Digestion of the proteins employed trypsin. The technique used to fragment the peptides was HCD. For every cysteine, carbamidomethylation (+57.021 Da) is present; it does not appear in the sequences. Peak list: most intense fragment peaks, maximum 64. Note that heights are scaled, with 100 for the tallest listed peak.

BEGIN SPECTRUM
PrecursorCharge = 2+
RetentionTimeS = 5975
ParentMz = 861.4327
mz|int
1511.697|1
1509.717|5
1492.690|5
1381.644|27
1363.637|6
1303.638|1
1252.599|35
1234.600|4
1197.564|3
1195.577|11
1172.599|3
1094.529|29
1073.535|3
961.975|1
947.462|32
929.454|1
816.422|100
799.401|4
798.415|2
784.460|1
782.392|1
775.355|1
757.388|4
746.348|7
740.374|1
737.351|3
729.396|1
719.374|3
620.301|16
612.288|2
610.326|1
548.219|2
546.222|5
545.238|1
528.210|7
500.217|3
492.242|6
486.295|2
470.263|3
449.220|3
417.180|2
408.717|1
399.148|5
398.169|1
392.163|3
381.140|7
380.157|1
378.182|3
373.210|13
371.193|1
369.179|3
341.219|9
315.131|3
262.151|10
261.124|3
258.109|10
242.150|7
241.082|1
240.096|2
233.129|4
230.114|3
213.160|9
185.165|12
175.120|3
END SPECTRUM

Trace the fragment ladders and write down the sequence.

A precursor at m/z 861.4327 with charge 2+ means a neutral mass of 1720.851 Da.

y ions in order from the C-terminus, measured from water plus a proton (19.018):
y1 175.120: +156.102 = R
y2 262.151: +87.031 = S
y4 492.242: +230.091 = perhaps E + T, or M + V (order unknown)
y 620.301: +128.059 = perhaps Q, or A + G (order unknown)
y 719.374: +99.073 = V
y 816.422: +97.048 = P
y 947.462: +131.040 = M
y 1094.529: +147.067 = F
y 1195.577: +101.048 = T
y 1252.599: +57.022 = G
y 1381.644: +129.045 = E
y 1509.717: +128.073 = Q
End of the y ladder to MH+: 212.14 = perhaps L/I + V (order unknown)

b series from the N-terminal end, starting value H+ (1.007):
b2 213.160: +212.153 = perhaps L/I + V (order unknown)
b3 341.219: +128.059 = Q
b4 470.263: +129.044 = E

So far the sequence reads [212.153]QEGTFMPV[128.059][230.091]SR, with masses in place of the unread parts.

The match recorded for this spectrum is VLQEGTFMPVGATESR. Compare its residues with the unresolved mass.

VL weighs 212.152, for the gap of 212.153.
GA weighs 128.059, for the gap of 128.059.
TE weighs 230.090, for the gap of 230.091.
Peptide mass: 1720.845 Da (calculated).

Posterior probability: 99%
Fragment assignments: 175.120 y1; 185.165 a2; 213.160 b2; 230.114 internal GAT; 240.096 internal QE-H2O; 242.150 internal LQ; 258.109 internal QE; 262.151 y2; 315.131 internal QEG; 341.219 b3; 371.193 internal LQE; 408.717 y8²⁺; 470.263 b4; 492.242 y4; 610.326 b6-H2O; 620.301 y6; 719.374 y7; 746.348 y14-H2O²⁺; 757.388 b7-H2O; 798.415 y8-H2O; 799.401 y8-NH3; 816.422 y8; 929.454 y9-H2O; 947.462 y9; 1094.529 y10; 1195.577 y11; 1234.600 y12-H2O; 1252.599 y12; 1363.637 y13-H2O; 1381.644 y13; 1492.690 y14-NH3; 1509.717 y14